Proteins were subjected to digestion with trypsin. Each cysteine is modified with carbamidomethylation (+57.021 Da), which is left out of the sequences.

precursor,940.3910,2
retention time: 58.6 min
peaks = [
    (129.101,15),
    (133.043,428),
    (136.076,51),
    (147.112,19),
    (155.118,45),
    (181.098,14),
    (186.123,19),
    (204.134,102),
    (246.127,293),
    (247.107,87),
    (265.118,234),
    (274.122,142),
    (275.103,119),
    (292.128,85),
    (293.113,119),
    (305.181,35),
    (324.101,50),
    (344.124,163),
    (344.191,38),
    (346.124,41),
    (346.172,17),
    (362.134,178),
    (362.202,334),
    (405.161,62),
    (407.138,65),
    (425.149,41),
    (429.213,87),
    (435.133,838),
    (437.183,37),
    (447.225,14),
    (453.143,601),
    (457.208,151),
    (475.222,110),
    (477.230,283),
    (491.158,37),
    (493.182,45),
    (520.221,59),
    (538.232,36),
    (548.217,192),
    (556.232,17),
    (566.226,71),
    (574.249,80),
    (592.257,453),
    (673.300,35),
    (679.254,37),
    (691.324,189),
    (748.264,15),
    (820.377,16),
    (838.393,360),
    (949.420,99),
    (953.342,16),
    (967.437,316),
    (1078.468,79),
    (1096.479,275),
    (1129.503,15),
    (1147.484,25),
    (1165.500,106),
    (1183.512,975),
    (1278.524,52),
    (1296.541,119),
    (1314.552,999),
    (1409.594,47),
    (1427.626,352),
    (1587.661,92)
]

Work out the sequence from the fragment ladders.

The precursor m/z of 940.3910 at charge 2+ translates to a neutral mass of 1878.767 Da.

Stepping through the y ions from the C-terminus, beginning from water plus a proton (19.018):
y1 147.112: +128.094 = K
y2 204.134: +57.022 = G
y3 305.181: +101.047 = T
y4 362.202: +57.021 = G
y5 477.230: +115.028 = D
y6 592.257: +115.027 = D
y7 691.324: +99.067 = V
y8 838.393: +147.069 = F
y9 967.437: +129.044 = E
y10 1096.479: +129.042 = E
y11 1183.512: +87.033 = S
y12 1314.552: +131.040 = M
y13 1427.626: +113.074 = L/I
y14 1587.661: +160.035 = C(+57.02)
Remainder from the last y ion to MH+: 292.11 = a gap consistent with E + Y

b series, read from the N-terminus, starting from a proton (1.007):
b2 293.113: +292.106 = a gap consistent with E + Y
b3 453.143: +160.030 = C(+57.02)
b4 566.226: +113.083 = L/I

Combined: <292.106>CLMSEEFVDDGTGK. These steps give only the mass of each gap. I and L are not distinguished.

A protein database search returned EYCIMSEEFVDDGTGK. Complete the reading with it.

Gap 292.106 -> EY (292.106)
Whole peptide: calculated 1878.765 Da, measured 1878.767.

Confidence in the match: very high, 99%
Peak identities: y1-H2O+ at 129.101, imm(C(cam)) at 133.043, imm(Y) at 136.076, y1+ at 147.112, y2-H2O+ at 186.123, y2+ at 204.134, CI-CO internal at 246.127, a2+ at 265.118, CI internal at 274.122, b2-H2O+ at 275.103, b2+ at 293.113, y3+ at 305.181, YC internal at 324.101, y4-H2O+ at 344.191, SEE internal at 346.124, y4+ at 362.202, CIM internal at 405.161, a3+ at 425.149, b3-H2O+ at 435.133, YCI internal at 437.183, b3+ at 453.143, y5+ at 477.230, a4+ at 538.232, b4-H2O+ at 548.217, b4+ at 566.226, y6-H2O+ at 574.249, y6+ at 592.257, b5-H2O+ at 679.254, y7+ at 691.324, y8-H2O+ at 820.377, y8+ at 838.393, y9-H2O+ at 949.420, y9+ at 967.437, y10-H2O+ at 1078.468, y10+ at 1096.479, y11-H2O+ at 1165.500, y11+ at 1183.512, y12-H2O+ at 1296.541, y12+ at 1314.552, y13+ at 1427.626, y14+ at 1587.661